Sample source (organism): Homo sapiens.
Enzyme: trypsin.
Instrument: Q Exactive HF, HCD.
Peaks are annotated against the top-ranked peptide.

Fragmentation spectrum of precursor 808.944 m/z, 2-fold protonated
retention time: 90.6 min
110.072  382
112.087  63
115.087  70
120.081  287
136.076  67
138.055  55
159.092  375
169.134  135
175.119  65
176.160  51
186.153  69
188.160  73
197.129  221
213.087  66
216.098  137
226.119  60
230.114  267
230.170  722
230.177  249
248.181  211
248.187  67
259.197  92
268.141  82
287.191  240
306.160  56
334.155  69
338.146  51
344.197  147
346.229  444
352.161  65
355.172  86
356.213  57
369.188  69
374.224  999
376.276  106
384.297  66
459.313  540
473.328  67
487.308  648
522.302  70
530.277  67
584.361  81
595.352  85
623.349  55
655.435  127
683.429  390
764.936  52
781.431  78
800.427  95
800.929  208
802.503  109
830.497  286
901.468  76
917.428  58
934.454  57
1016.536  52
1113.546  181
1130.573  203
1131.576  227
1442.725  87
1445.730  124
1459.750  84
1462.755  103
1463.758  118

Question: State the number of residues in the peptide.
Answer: Residue count: 12.

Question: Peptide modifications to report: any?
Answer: Yes, record a TMT 6/10/11-plex tag on the N-terminus.

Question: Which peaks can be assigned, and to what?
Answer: {"y2 +PN": 230.114, "y7": 934.454, "y9 +PV": 1130.573, "b1 +[+229.1629]-G": 287.191, "b2 +S": 374.224, "b3 +I": 487.308, "b4 +P": 584.361, "b5 +V": 683.429, "b6 +F": 830.497, "y2-NH3": 213.087, "y3-NH3": 369.188, "y7-NH3": 917.428, "y9-NH3": 1113.546, "b2-H2O": 356.213, "a1": 259.197, "a2": 346.229, "a3": 459.313, "a5": 655.435, "a6": 802.503, "precursor-NH3 2+": 800.427, "int. PV-CO": 169.134, "int. PV": 197.129, "int. SQ": 216.098, "int. FW-CO": 306.160, "int. FW": 334.155, "int. PVF": 344.197, "int. PVFW": 530.277, "imm. R-NH3": 112.087, "imm. F": 120.081, "imm. W": 159.092, "intact tag": 230.170, "y9 M+1": 1131.576}

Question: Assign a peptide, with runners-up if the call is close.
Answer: [+229.1629]-GSIPVFWSQRPN
ID confidence: 0.99
Could also be: none close

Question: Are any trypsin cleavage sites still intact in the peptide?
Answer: No.

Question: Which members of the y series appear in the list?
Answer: y2, y7 and y9.